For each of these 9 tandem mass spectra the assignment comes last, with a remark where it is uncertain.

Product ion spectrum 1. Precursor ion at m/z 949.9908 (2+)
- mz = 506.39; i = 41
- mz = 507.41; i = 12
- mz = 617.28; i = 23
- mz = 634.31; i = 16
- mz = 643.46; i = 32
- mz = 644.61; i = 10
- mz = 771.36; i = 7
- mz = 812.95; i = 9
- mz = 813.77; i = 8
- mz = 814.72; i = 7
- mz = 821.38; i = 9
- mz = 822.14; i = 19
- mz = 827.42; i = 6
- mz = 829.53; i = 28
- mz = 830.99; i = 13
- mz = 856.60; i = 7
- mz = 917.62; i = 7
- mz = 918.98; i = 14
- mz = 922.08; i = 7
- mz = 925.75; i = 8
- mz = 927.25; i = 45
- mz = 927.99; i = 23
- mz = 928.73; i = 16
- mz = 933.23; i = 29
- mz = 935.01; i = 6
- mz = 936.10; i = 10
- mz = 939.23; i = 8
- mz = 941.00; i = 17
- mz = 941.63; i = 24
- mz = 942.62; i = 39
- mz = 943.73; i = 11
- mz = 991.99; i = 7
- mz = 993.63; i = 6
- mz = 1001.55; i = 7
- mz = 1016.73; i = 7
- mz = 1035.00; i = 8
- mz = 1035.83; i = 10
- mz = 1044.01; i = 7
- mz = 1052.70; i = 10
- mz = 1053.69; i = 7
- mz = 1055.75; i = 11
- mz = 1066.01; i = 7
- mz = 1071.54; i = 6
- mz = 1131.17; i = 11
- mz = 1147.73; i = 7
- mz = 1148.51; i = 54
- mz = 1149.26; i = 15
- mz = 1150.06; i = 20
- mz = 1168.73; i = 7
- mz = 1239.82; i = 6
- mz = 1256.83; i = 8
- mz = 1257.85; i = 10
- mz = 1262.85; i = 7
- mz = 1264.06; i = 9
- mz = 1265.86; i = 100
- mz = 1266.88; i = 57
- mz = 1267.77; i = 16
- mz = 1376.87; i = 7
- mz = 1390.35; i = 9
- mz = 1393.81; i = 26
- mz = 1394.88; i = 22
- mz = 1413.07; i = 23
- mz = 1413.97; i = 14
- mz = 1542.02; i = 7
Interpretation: C(+57.02)PTQFPLILWHPYAR - high
Theoretical neutral mass: 1897.9661 Da
Taxon: Mus musculus
Measured neutral mass: 1897.967 Da
Fragment ions: 506.39 = y4, 507.41 = y4 13C, 617.28 = b5-17, 634.31 = b5, 643.46 = y5, 644.61 = y5 13C, 827.42 = b7-17, 829.53 = y6, 941.00 = parent-18(2+), 942.62 = y7, 943.73 = y7 13C, 1052.70 = b9-18, 1055.75 = y8, 1168.73 = y9, 1239.82 = b10-17, 1256.83 = b10, 1265.86 = y10, 1266.88 = y10 13C, 1376.87 = b11-17, 1393.81 = b11, 1394.88 = b11 13C

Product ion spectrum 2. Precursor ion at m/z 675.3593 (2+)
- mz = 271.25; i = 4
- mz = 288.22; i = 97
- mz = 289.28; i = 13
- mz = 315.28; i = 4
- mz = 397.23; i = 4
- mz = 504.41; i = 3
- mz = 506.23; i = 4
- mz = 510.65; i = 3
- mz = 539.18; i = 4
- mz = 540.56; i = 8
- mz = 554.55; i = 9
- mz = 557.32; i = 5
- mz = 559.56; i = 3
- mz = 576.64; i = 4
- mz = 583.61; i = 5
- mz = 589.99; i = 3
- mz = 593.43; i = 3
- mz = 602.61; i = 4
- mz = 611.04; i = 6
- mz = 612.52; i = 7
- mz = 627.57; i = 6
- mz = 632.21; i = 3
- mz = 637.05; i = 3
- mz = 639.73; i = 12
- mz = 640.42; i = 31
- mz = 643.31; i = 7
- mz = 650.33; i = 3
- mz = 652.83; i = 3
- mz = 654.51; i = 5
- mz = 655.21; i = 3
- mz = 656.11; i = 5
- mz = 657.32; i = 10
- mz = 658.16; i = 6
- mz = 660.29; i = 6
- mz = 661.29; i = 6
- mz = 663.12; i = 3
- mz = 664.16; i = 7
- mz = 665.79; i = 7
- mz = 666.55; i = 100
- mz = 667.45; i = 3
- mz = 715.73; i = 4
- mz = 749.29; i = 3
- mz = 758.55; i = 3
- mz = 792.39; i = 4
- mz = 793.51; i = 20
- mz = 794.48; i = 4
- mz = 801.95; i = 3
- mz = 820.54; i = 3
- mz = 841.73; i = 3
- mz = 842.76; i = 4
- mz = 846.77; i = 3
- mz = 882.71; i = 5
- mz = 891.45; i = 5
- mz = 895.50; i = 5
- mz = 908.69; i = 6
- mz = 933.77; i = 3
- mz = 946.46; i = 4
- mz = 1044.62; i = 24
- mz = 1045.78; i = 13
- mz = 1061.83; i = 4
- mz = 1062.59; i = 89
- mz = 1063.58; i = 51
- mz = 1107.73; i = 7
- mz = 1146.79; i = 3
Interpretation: unidentified
Measured neutral mass: 1348.704 Da

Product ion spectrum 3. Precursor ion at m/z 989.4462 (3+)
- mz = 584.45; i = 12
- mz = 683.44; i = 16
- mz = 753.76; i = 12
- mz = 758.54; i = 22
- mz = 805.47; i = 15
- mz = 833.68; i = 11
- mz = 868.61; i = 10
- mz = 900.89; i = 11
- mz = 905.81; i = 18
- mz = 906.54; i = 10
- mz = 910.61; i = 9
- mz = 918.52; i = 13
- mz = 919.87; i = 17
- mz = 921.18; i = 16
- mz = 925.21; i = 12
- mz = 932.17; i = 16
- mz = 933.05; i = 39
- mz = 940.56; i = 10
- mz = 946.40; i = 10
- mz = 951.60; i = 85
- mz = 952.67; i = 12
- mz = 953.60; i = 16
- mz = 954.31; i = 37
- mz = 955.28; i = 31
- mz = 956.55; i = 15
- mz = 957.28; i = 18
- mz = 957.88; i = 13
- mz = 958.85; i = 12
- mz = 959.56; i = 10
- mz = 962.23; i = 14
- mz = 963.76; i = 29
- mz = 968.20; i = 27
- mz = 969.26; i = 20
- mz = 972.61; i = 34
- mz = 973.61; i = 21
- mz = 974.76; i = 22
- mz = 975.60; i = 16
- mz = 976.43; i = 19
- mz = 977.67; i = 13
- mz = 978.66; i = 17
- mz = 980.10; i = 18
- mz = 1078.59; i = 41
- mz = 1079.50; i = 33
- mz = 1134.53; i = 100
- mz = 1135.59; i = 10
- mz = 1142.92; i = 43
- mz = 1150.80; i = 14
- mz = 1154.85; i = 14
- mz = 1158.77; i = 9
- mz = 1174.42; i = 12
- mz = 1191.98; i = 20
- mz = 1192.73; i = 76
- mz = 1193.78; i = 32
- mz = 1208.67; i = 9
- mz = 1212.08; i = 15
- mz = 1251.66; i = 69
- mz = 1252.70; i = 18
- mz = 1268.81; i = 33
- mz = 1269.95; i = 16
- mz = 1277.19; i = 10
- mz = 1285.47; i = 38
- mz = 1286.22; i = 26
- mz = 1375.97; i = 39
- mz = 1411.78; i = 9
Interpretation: none found
Measured neutral mass: 2965.317 Da

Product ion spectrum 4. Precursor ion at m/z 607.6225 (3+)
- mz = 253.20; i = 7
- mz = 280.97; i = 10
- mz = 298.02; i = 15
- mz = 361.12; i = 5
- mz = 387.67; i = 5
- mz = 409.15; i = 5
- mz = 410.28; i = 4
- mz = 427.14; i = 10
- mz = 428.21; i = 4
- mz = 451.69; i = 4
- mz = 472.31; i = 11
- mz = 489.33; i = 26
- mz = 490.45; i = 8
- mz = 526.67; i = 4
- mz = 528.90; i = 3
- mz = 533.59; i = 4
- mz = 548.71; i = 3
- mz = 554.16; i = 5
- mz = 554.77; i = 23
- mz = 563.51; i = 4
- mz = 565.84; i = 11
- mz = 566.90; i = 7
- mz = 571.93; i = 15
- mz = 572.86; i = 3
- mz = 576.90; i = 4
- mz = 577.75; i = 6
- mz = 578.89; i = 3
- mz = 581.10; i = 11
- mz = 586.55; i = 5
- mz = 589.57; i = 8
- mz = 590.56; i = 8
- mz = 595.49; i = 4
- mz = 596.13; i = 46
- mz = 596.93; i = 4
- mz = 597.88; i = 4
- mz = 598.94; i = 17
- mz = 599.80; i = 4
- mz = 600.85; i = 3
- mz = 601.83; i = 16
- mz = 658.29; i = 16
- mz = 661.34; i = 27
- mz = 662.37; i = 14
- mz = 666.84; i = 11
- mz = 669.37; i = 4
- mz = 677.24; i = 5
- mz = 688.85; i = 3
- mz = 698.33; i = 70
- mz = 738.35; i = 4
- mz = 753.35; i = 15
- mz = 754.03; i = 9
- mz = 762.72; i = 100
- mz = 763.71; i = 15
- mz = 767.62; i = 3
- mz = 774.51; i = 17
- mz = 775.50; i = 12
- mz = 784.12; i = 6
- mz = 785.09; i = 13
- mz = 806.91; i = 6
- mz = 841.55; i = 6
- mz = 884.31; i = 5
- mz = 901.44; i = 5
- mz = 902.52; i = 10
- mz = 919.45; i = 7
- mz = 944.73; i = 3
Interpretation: C(+57.02)HEGGQSYKIGDKWR - high
Theoretical neutral mass: 1819.8424 Da
Taxon: Mus musculus
Measured neutral mass: 1819.846 Da
Fragment ions: 298.02 = b2, 361.12 = y2, 409.15 = b3-18, 427.14 = b3, 472.31 = y3-17, 489.33 = y3, 490.45 = y3 13C, 571.93 = b10-18(2+), 576.90 = y9(2+), 581.10 = b10(2+), 601.83 = parent-18(3+), 661.34 = y5, 662.37 = y5 13C, 666.84 = b12(2+), 698.33 = y12(2+), 753.35 = y13-18(2+), 762.72 = y13(2+), 774.51 = y6, 902.52 = y7, 919.45 = b8

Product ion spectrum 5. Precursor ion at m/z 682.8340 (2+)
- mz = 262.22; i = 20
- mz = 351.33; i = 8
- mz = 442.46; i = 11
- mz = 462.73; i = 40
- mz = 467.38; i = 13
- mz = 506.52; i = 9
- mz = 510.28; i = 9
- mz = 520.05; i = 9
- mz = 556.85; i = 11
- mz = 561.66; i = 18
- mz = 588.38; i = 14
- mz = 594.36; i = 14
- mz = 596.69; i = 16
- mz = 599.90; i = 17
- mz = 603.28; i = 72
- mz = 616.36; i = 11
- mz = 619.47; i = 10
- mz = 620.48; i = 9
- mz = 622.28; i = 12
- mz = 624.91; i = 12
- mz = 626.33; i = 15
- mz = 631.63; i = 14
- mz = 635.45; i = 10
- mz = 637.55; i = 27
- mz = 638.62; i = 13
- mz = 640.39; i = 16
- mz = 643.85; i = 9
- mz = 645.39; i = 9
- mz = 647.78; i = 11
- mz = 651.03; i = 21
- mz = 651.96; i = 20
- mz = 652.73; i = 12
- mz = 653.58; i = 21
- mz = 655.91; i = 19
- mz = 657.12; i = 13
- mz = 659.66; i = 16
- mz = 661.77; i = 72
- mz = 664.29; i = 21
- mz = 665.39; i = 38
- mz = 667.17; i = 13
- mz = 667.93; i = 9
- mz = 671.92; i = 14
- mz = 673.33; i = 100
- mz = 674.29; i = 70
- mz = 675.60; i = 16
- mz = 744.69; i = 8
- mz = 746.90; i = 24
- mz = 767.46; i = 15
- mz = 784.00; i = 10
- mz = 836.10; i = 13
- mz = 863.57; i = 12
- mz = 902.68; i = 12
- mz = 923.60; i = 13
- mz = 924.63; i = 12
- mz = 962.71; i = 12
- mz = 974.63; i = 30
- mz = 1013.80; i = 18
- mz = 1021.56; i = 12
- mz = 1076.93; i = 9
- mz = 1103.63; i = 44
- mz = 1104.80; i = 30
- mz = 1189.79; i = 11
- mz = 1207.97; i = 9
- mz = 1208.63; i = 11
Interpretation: unidentified
Measured neutral mass: 1363.653 Da

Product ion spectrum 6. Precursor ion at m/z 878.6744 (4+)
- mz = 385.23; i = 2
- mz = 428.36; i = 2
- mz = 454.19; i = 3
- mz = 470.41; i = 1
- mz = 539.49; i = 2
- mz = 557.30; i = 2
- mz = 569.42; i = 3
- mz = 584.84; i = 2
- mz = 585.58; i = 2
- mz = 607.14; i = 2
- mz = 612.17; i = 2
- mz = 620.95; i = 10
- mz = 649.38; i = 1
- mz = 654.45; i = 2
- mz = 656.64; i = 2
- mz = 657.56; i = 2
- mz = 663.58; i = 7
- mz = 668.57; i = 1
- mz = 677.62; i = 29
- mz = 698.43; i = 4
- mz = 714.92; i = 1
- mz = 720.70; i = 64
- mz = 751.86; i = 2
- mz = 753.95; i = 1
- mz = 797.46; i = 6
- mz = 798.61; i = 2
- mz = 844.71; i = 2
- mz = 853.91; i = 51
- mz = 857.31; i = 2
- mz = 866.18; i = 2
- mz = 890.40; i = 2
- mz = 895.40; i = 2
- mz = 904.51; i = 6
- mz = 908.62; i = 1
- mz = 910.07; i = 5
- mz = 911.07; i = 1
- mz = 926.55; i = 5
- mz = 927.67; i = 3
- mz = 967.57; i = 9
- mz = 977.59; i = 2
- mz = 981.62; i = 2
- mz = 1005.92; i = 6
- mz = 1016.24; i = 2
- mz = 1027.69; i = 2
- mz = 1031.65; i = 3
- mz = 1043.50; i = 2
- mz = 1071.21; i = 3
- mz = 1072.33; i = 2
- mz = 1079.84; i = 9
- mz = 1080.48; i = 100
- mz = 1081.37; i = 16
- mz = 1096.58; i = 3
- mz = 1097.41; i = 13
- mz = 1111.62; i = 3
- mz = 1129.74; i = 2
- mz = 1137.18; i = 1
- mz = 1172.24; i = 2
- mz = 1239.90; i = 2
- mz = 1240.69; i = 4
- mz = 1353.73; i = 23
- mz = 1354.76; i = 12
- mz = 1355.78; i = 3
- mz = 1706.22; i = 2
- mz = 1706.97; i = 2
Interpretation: unknown
Measured neutral mass: 3510.668 Da

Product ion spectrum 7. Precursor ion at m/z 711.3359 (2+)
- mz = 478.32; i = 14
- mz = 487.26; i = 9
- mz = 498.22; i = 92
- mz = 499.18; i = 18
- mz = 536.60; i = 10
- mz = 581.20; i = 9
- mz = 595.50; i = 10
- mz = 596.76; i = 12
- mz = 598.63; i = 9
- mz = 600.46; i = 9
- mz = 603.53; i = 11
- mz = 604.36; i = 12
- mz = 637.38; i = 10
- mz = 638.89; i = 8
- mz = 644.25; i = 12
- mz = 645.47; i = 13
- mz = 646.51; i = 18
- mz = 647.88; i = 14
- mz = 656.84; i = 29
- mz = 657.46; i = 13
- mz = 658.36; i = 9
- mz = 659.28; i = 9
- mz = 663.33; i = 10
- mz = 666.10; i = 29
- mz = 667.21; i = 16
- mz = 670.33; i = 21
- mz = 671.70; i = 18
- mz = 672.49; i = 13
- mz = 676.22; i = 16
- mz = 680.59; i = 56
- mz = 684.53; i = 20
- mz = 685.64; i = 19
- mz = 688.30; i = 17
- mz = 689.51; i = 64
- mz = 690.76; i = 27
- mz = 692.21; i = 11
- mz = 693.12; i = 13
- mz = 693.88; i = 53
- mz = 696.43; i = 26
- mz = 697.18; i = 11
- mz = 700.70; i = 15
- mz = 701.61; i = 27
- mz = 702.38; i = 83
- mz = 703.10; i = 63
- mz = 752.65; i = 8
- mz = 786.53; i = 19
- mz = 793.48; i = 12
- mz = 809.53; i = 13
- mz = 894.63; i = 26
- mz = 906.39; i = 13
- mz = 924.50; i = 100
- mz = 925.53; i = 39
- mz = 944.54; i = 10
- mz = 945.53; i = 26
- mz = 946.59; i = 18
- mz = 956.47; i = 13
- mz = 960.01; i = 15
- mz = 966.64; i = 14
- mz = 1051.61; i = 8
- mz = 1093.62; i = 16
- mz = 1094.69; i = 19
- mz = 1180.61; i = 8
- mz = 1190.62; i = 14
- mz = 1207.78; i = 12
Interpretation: LTSFFRGDYC(+57.02)R - high
Theoretical neutral mass: 1420.6558 Da
Taxon: Mus musculus
Measured neutral mass: 1420.657 Da
Fragment ions: 487.26 = y7(2+), 498.22 = y3, 499.18 = y3 13C, 604.36 = y9(2+), 670.33 = y5, 702.38 = parent-18(2+), 809.53 = b7, 906.39 = b8-18, 924.50 = b8, 925.53 = b8 13C

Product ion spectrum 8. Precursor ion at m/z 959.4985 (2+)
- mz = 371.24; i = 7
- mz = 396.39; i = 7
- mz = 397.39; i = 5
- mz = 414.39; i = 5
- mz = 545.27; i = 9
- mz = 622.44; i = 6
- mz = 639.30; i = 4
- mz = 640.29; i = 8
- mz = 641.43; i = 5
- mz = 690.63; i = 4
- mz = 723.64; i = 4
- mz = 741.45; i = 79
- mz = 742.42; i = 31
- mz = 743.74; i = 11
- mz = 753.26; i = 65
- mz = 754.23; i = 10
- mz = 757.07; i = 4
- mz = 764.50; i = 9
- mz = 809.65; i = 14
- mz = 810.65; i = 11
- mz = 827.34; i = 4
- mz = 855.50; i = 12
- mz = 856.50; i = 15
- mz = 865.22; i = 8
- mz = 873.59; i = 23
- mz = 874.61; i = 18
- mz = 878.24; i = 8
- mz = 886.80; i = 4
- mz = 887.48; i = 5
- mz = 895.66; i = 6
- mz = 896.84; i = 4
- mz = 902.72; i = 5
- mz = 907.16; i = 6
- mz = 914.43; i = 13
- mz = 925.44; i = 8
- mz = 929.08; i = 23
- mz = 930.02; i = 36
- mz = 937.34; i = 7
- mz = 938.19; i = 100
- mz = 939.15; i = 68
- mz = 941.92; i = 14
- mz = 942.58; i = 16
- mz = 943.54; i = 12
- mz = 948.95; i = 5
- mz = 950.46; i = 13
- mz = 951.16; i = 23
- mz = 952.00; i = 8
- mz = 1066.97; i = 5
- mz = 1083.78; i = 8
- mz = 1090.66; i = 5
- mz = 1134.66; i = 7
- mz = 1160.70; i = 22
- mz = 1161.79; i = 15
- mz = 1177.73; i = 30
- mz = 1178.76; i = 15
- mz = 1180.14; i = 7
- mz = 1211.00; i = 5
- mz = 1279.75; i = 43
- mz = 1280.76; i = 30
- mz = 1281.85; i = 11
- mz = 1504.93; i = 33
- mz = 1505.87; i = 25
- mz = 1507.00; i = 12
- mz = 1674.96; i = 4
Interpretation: (+42.01)-EKLPQ(+0.98)PVQVDPVTHC(+57.02)K - fairly high; (+42.01)-EKLPQPVQVDPVTHC(+57.02)K via the M+1 peak - very low
Theoretical neutral mass: 1916.9666 Da
Taxon: Mus musculus
Measured neutral mass: 1916.982 Da
Fragment ions (top candidate): 396.39 = b3-17, 545.27 = y4, 622.44 = b5-17, 639.30 = b5, 741.45 = y6, 742.42 = y6 13C, 753.26 = y13(2+), 856.50 = y7, 865.22 = y15-18(2+), 950.46 = parent-18(2+), 1160.70 = b10-17, 1161.79 = b10-17 13C, 1177.73 = b10, 1178.76 = b10 13C, 1279.75 = y11, 1280.76 = y11 13C, 1505.87 = y13, 1507.00 = y13 13C

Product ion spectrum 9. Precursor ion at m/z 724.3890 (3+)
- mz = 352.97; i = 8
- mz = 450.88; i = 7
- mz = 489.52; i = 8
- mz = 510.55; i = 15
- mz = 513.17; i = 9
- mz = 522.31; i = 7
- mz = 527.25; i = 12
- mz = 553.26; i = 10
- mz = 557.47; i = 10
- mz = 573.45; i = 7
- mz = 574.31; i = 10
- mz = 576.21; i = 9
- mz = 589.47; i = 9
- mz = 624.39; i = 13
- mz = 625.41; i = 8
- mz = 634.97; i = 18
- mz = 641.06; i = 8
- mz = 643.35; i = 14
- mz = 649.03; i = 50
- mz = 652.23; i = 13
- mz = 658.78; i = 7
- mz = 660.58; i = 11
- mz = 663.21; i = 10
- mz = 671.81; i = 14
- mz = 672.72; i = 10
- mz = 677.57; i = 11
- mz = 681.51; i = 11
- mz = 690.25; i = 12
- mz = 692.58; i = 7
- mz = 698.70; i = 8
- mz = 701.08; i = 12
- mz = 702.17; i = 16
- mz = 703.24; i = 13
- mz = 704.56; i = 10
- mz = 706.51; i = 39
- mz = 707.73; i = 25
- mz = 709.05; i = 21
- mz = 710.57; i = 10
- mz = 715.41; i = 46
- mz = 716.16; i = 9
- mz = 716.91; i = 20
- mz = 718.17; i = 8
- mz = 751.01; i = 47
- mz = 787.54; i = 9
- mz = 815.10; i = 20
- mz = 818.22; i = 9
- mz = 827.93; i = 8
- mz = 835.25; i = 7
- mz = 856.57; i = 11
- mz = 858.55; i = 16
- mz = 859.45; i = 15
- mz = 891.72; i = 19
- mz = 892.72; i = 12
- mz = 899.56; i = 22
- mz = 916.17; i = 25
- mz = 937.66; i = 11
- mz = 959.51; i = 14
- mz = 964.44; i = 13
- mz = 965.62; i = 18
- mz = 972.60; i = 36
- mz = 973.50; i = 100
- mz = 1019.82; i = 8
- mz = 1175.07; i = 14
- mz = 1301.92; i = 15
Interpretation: NILDSKPAANKKSELSC(+57.02)APK - high
Theoretical neutral mass: 2170.1416 Da
Taxon: Mus musculus
Measured neutral mass: 2170.145 Da
Fragment ions: 510.55 = y9(2+), 513.17 = b10(2+), 574.31 = y10(2+), 641.06 = b12(2+), 649.03 = y18(3+), 751.01 = y14(2+), 815.10 = y15(2+), 858.55 = y16(2+), 916.17 = y17(2+), 964.44 = b18(2+), 972.60 = y18(2+)

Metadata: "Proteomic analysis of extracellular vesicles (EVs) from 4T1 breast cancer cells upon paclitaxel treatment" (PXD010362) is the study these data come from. Origin (species): Mus musculus. Mass spectrometer: LTQ Orbitrap Elite. The fragment scans are low resolution (about ±0.5 m/z).